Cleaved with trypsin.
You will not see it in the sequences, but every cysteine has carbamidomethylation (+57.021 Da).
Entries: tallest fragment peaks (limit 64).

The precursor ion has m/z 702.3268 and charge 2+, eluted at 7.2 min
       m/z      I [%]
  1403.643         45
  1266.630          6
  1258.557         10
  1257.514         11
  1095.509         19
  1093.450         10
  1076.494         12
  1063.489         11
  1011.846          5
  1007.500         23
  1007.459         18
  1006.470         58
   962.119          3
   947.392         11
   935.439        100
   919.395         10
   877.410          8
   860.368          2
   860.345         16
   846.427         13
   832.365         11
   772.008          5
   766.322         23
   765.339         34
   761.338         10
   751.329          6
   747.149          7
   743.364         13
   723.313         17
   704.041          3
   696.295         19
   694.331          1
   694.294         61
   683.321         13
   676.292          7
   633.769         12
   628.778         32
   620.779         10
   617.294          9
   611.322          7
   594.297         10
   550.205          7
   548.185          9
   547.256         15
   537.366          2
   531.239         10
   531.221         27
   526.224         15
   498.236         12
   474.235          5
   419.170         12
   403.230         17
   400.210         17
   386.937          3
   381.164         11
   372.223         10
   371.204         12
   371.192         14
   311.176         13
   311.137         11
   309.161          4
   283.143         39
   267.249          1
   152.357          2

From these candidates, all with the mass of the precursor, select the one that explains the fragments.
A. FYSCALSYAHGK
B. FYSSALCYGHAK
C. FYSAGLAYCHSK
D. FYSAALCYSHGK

Option C.

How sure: 0.99
Peaks accounted for: a2 283.14 | b2 311.14 | y3 371.20 | b5 526.22 | y4 531.24 | y10^2 547.26 | internal YCHS 548.19 | y11^2 628.78 | y5-H2O 676.29 | y5 694.29 | y6 765.34 | y8 935.44 | y9 1006.47 | y10-NH3 1076.49 | b11 1257.51